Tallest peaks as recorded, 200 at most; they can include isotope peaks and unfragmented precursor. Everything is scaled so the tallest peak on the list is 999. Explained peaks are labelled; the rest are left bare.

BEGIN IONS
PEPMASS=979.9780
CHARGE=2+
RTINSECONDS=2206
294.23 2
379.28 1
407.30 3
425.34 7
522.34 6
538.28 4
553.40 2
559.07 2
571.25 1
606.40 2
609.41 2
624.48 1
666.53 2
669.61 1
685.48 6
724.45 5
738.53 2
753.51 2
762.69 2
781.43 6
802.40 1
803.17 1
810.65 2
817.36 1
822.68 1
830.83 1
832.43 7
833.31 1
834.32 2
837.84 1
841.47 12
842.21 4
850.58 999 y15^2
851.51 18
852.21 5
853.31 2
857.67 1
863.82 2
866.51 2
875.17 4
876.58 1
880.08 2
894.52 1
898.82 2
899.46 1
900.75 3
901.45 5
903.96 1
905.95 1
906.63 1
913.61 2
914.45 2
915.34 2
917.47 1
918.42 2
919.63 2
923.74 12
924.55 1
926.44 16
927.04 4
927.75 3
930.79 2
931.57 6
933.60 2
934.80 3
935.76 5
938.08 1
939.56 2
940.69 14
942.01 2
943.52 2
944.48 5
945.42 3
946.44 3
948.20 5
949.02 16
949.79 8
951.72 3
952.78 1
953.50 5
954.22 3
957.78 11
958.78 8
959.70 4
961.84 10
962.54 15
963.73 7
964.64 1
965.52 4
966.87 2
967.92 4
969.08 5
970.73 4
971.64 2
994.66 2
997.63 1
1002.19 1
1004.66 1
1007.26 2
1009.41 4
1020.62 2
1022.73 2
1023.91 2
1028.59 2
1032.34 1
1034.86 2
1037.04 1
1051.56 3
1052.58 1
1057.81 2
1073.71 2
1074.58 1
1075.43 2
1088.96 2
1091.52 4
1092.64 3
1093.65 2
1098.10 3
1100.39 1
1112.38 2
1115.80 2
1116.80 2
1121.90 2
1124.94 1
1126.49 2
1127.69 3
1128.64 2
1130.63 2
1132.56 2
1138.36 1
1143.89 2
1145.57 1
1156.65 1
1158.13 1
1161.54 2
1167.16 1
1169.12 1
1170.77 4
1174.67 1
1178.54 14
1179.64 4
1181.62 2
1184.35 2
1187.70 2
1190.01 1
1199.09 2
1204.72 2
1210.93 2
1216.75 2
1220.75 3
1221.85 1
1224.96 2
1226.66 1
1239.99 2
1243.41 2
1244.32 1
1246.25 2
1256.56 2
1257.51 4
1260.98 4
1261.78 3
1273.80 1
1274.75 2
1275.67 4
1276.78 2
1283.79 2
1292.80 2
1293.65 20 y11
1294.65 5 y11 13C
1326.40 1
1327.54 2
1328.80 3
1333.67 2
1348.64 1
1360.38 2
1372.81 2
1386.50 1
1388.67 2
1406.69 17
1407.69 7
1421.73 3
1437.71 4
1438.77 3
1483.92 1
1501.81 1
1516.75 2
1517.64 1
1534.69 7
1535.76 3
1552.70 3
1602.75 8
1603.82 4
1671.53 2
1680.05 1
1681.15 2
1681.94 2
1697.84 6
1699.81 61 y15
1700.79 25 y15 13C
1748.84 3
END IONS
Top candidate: [+57.0215]-TTPPVLDSDGSFFLYSR - 35%

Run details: Sample source (organism): Homo sapiens. Sample details: clinical group: degenerated disc. Protease for the digest: trypsin. Mass spectrometer: LTQ Orbitrap Velos. Fragmentation method: CID. Fragment tolerance: 0.5 m/z.